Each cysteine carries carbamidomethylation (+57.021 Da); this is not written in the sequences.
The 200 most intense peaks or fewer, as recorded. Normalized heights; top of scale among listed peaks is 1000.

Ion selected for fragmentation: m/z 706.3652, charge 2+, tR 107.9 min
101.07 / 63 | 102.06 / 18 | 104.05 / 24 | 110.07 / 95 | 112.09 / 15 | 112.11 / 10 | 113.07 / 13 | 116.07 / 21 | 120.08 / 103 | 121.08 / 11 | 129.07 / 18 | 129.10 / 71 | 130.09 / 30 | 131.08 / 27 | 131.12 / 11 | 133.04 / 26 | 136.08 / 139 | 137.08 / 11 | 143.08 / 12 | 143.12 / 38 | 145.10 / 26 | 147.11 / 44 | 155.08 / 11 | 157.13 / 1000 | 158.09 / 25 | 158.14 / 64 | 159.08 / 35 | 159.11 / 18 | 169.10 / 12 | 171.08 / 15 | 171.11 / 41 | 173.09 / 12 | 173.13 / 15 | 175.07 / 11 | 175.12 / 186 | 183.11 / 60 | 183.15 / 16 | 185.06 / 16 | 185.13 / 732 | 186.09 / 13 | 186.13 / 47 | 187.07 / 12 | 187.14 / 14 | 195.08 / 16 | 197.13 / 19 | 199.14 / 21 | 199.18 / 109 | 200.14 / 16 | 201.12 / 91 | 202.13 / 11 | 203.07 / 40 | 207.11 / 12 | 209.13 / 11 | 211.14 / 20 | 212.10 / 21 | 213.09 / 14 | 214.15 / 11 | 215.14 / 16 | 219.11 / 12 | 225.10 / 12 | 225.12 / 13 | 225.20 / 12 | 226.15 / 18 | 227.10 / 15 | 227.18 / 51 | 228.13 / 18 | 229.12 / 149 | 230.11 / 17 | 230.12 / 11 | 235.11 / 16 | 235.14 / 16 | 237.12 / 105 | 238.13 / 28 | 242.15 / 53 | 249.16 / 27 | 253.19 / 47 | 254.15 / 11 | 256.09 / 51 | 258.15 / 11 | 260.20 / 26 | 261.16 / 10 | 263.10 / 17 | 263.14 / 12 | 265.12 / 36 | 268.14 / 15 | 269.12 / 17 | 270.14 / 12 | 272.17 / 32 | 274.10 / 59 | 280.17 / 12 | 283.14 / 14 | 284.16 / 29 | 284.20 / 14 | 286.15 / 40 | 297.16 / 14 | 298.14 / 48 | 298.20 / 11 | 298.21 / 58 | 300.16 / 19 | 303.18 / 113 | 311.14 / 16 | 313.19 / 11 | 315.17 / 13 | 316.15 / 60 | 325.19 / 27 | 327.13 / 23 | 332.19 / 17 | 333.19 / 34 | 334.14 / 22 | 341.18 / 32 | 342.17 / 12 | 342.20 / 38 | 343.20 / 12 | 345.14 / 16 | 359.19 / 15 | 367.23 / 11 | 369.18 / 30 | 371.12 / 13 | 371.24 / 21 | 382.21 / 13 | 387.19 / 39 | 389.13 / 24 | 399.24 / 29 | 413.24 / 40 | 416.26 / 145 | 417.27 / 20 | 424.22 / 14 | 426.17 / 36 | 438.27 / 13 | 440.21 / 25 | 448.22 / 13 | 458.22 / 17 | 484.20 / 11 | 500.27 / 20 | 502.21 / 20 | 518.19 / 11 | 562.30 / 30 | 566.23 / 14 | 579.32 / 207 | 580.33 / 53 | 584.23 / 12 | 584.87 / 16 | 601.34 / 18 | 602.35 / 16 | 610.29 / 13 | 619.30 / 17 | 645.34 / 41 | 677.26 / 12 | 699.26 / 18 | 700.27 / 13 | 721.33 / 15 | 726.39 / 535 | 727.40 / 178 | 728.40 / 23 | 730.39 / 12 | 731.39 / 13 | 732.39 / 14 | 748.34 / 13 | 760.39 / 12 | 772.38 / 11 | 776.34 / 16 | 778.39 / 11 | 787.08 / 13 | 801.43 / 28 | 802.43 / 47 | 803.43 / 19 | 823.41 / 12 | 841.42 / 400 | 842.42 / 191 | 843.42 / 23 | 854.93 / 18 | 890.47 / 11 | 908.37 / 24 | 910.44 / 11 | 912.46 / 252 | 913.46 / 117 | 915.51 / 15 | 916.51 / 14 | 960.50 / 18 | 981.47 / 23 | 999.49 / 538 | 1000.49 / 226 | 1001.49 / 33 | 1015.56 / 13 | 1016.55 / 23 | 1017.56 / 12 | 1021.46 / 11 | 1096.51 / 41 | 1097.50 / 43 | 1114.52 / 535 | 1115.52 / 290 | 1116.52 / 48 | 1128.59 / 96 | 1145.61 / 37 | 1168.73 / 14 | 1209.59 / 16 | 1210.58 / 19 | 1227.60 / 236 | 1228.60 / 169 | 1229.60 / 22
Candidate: ALLDSADFYIQR 99%
Modifications: none | Molecular formula: C64H98N16O20 | Precursor mass error: +1.1 ppm | Bonds covered: 10 of 11 | Taxon: Dicentrarchus labrax
Peak labels: 175.12 -> y1 +R | 303.18 -> y2 +Q | 416.26 -> y3 +I | 579.32 -> y4 +Y | 726.39 -> y5 +F | 841.42 -> y6 +D | 912.46 -> y7 +A | 999.49 -> y8 +S | 1114.52 -> y9 +D | 1227.60 -> y10 +L | 185.13 -> b2 +AL | 298.21 -> b3 +L | 413.24 -> b4 +D | 500.27 -> b5 +S | 158.09 -> y1-NH3 | 286.15 -> y2-NH3 | 399.24 -> y3-NH3 | 562.30 -> y4-NH3 | 823.41 -> y6-H2O | 448.22 -> y7-NH3++ | 981.47 -> y8-H2O | 1096.51 -> y9-H2O | 1097.50 -> y9-NH3 | 1209.59 -> y10-H2O | 1210.58 -> y10-NH3 | 157.13 -> a2 | 131.08 -> int(SA-CO) | 159.08 -> int(SA) | 175.07 -> int(DS-CO) | 185.06 -> int(DS-H2O) | 187.07 -> int(AD) | 199.18 -> int(LL-CO) | 201.12 -> int(LD-CO) | 203.07 -> int(DS) | 214.15 -> int(IQ-CO) | 227.18 -> int(LL) | 229.12 -> int(LD) | 235.11 -> int(DF-CO) | 242.15 -> int(IQ) | 256.09 -> int(DSA-H2O) | 263.10 -> int(DF) | 274.10 -> int(DSA) | 283.14 -> int(FY-CO) | 298.14 -> int(LDS-H2O) | 311.14 -> int(FY) | 316.15 -> int(LDS) | 334.14 -> int(ADF) | 342.20 -> int(LLD) | 387.19 -> int(LDSA) | 389.13 -> int(DSAD) | 424.22 -> int(FYI) | 426.17 -> int(DFY) | 101.07 -> imm. Q | 112.09 -> imm. R-NH3 | 120.08 -> imm. F | 136.08 -> imm. Y | 121.08 -> imm. F iso1 | 137.08 -> imm. Y iso1 | 158.14 -> a2 iso1 | 186.13 -> b2 iso1 | 202.13 -> int(LD-CO) iso1 | 230.12 -> int(LD) iso1 | 417.27 -> y3 iso1 | 580.33 -> y4 iso1 | 727.40 -> y5 iso1 | 728.40 -> y5 iso2 | 842.42 -> y6 iso1 | 843.42 -> y6 iso2 | 913.46 -> y7 iso1 | 1000.49 -> y8 iso1 | 1001.49 -> y8 iso2 | 1115.52 -> y9 iso1 | 1116.52 -> y9 iso2 | 1228.60 -> y10 iso1 | 1229.60 -> y10 iso2

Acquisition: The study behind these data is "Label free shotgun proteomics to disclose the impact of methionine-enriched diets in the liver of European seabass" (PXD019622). Species sampled: Dicentrarchus labrax. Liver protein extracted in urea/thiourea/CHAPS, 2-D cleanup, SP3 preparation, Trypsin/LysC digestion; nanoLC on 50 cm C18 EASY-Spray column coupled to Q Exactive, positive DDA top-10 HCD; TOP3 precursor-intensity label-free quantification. The sample: material: liver; time: 85 days of feeding. The protease here was trypsin. The instrument in this experiment was Q Exactive.